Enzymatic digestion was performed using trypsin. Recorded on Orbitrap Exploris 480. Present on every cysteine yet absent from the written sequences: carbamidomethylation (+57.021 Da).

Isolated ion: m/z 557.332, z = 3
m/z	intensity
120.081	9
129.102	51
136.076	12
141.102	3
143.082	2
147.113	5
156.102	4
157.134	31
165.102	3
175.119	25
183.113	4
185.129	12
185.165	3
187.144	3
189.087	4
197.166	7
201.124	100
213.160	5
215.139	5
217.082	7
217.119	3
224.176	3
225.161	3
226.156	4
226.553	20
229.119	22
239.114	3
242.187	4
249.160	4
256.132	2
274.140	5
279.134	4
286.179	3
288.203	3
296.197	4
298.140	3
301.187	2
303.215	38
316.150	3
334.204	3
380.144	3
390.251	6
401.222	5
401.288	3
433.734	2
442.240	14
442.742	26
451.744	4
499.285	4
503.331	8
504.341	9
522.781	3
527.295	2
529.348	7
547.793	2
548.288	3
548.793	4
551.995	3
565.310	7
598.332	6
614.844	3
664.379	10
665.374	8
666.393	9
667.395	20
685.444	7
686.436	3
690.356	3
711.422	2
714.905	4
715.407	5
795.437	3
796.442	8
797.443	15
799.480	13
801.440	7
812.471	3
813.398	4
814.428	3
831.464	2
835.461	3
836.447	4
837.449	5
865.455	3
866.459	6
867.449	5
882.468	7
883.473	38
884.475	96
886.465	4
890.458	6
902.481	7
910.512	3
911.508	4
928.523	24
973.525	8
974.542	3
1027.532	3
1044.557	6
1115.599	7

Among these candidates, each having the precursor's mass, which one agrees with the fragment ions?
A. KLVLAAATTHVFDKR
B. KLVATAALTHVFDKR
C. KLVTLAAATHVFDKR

C
Matched fragment ions of the b and y series: 11 for A, 11 for B and 16 for C.

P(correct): 0.99
Assignments: 120.081 -> imm(F) | 175.119 -> y1 | 224.176 -> b2-H2O | 225.161 -> b2-NH3 | 242.187 -> b2 | 286.179 -> TLA internal | 303.215 -> y2 | 401.222 -> y6++ | 442.742 -> y7-H2O++ | 451.744 -> y7++ | 522.781 -> y9++ | 548.288 -> y4-NH3 | 565.310 -> y4 | 614.844 -> y11++ | 664.379 -> y5 | 665.374 -> y12++ | 714.905 -> y13++ | 715.407 -> y13++ M+1 | 801.440 -> y6 | 884.475 -> y7-H2O | 902.481 -> y7 | 973.525 -> y8 | 1027.532 -> y9-NH3 | 1044.557 -> y9 | 1115.599 -> y10
Apparently also in the isolation window: DISEYLSKR (2+), giving 229.119 -> b2 | 316.150 -> b3 | 503.331 -> y4 | 666.393 -> y5 | 795.437 -> y6 | 882.468 -> y7